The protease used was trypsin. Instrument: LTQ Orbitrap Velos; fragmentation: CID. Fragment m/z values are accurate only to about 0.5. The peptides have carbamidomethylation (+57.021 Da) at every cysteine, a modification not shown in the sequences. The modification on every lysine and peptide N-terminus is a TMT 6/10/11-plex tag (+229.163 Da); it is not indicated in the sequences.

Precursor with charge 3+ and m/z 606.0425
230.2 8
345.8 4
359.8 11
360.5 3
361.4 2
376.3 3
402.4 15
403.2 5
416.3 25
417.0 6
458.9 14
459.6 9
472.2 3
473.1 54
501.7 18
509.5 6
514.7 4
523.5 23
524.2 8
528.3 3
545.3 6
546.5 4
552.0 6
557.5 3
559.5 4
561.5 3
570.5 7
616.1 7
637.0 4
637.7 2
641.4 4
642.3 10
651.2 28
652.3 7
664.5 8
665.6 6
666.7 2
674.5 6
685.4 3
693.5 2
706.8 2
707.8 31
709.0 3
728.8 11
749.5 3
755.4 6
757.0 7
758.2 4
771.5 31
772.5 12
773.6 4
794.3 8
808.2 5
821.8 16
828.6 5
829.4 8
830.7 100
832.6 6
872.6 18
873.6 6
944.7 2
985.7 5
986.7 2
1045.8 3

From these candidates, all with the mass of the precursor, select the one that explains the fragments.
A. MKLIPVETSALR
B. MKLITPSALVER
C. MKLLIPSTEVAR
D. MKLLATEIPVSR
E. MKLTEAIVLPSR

B

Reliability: confident
Fragment annotation: 359.8 b2^2, 416.3 b3^2, 473.1 b4^2, 523.5 b5^2, 642.3 b8-H2O^2 or b8-NH3^2, 651.2 b8^2, 674.5 y6, 707.8 b9^2, 728.8 y11^2, 757.0 b10^2, 771.5 y7, 772.5 y7 isotope, 821.8 b11^2, 872.6 y8, 873.6 y8 isotope, 944.7 b4, 985.7 y9, 986.7 y9 isotope, 1045.8 b5